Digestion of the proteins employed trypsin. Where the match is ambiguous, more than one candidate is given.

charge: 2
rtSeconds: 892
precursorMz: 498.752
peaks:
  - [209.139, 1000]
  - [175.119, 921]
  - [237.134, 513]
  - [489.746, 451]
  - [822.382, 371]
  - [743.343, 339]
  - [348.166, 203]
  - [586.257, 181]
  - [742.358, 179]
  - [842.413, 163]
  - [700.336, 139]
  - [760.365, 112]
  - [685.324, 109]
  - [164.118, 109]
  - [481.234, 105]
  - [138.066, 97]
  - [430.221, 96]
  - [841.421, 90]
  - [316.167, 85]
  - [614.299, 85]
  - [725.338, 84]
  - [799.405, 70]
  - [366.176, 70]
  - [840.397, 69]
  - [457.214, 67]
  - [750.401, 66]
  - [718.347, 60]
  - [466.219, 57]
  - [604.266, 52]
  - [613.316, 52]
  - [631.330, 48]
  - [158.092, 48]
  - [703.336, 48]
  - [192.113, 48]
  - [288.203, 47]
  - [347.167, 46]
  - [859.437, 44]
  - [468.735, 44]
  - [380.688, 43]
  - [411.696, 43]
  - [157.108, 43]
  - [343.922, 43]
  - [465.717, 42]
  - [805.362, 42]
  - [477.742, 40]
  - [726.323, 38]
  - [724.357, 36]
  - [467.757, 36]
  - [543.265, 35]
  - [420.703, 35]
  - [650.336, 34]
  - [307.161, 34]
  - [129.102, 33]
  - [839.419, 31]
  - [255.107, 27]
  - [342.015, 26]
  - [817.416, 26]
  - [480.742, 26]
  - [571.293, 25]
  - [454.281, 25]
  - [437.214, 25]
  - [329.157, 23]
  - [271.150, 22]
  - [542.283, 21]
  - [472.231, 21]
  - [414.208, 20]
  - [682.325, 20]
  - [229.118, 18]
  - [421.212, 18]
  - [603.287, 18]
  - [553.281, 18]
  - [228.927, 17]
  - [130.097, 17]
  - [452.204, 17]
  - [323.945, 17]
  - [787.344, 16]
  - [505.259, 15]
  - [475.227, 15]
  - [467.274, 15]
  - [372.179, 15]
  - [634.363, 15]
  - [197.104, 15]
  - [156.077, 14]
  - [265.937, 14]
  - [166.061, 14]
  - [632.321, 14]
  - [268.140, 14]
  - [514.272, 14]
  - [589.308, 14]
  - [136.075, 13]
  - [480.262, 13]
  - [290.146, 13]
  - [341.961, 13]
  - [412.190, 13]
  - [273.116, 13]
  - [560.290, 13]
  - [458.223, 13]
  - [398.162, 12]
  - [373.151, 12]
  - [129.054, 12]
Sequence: HVEAGRGDR (prob. 0.99)
Mods: none; Bonds covered: 7 of 8; From protein: acetate--CoA ligase (PTSG_13092, F2UQ76); Measured neutral mass: 995.489 Da
Annotated peaks: {"y1-H2O": 157.108, "y1-NH3": 158.092, "y1": 175.119, "a2": 209.139, "int VE": 229.118, "b2": 237.134, "int GRG": 271.150, "y2-NH3": 273.116, "y2": 290.146, "y6-H2O(2+)": 307.161, "y6(2+)": 316.167, "y3-H2O": 329.157, "y3": 347.167, "b3-H2O": 348.166, "b3": 366.176, "y7-NH3(2+)": 372.179, "y7(2+)": 380.688, "b8(2+)": 411.696, "int EAGR": 414.208, "y8(2+)": 430.221, "b4": 437.214, "precursor-H2O(2+)": 489.746, "y5-H2O": 542.283, "y5-NH3": 543.265, "y5": 560.290, "y6-H2O": 613.316, "y6-NH3": 614.299, "y6": 631.330, "b6-H2O": 632.321, "b6": 650.336, "y7-H2O": 742.358, "y7-NH3": 743.343, "y7": 760.365, "b8-NH3": 805.362, "b8": 822.382, "y8-H2O": 841.421, "y8-NH3": 842.413, "y8": 859.437}